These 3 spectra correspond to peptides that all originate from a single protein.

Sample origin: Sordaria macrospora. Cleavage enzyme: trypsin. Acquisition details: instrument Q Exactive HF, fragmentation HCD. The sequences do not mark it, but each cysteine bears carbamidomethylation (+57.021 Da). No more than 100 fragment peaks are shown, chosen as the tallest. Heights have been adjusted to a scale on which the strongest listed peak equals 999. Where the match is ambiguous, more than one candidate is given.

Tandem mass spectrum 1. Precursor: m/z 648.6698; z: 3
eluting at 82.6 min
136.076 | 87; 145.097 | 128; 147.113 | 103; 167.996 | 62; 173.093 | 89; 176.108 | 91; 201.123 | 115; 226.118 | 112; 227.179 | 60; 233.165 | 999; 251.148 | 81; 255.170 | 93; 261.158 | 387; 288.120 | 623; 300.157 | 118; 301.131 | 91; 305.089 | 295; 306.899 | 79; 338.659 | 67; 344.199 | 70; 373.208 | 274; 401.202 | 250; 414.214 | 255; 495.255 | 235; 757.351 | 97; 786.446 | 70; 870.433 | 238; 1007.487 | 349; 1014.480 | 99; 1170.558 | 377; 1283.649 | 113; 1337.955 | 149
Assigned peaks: a2 = 233.17 | internal TAD = 288.12 | b2 = 261.16 | y9 = 1170.56 | y8 = 1007.49 | internal IYH = 414.21 | internal TADI = 401.20 | y7 = 870.43 | y4 = 495.26 | internal TA-CO = 145.10 | internal ADI = 300.16 | y10 = 1283.65 | y1 = 147.11 | y6 = 757.35 | internal YH = 301.13 | internal TA = 173.09 | imm. Y = 136.08 | internal HL = 251.15 | b3-H2O = 344.20
Ranking:
1. IFTADIIYHLFDSFNK: secure, 99%

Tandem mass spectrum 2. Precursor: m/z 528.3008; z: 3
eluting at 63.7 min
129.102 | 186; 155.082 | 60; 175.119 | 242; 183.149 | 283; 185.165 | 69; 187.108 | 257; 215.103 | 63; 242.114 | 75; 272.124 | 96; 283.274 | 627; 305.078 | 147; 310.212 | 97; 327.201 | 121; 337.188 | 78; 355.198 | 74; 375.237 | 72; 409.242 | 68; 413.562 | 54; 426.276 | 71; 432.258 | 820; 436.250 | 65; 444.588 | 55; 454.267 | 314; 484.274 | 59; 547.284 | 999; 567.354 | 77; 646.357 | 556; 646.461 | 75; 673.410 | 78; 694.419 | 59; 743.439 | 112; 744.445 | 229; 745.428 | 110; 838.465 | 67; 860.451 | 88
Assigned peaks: y5 = 547.28 | y4 = 432.26 | y6 = 646.36 | b5 = 454.27 | internal VD-CO = 187.11 | y1 = 175.12 | a4 = 327.20 | y7 = 745.43 | internal PIV = 310.21 | internal GVD = 272.12 | y8 = 860.45 | b4-H2O = 337.19 | b6 = 567.35 | b3 = 242.11 | b4 = 355.20 | y3 = 375.24 | a5 = 426.28 | b9 = 838.47 | b5-H2O = 436.25 | internal VD = 215.10 | internal GP = 155.08
Ranking:
1. SGPIVIGVDVVDGSLR: secure, 99%

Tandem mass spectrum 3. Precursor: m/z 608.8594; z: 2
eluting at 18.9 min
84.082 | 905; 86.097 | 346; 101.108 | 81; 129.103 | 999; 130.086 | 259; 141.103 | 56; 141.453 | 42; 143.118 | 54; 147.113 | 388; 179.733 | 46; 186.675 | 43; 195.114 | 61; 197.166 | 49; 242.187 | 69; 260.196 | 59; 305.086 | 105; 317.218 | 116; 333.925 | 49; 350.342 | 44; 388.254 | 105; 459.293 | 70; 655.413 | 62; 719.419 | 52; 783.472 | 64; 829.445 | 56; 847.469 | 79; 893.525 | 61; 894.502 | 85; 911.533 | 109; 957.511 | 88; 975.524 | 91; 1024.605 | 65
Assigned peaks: y1-H2O = 129.10 | imm. K-NH3 = 84.08 | y1 = 147.11 | imm. L/I = 86.10 | y1-NH3 = 130.09 | y3 = 317.22 | y9-CH4SO = 911.53 | y4 = 388.25 | y9 = 975.52 | b9 = 957.51 | a1 = 101.11 | y8 = 847.47 | y5 = 459.29 | b2 = 242.19 | y8-CH4SO = 783.47 | y7-CH4SO = 655.41 | b9-CH4SO = 893.53 | y2 = 260.20 | b7 = 829.45 | y7 = 719.42
Ranking:
1. KLQQM(+15.99)LAAGIK: secure, 99%

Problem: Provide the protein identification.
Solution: Eukaryotic translation initiation factor 5B (SMACR_01718, A0A8S9A5E6).

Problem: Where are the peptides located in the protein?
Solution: KLQQMLAAGIK (306-316), IFTADIIYHLFDSFNK (931-946), SGPIVIGVDVVDGSLR (978-993).

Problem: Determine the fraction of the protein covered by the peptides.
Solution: The covered part amounts to 43 of 1099 residues (4%).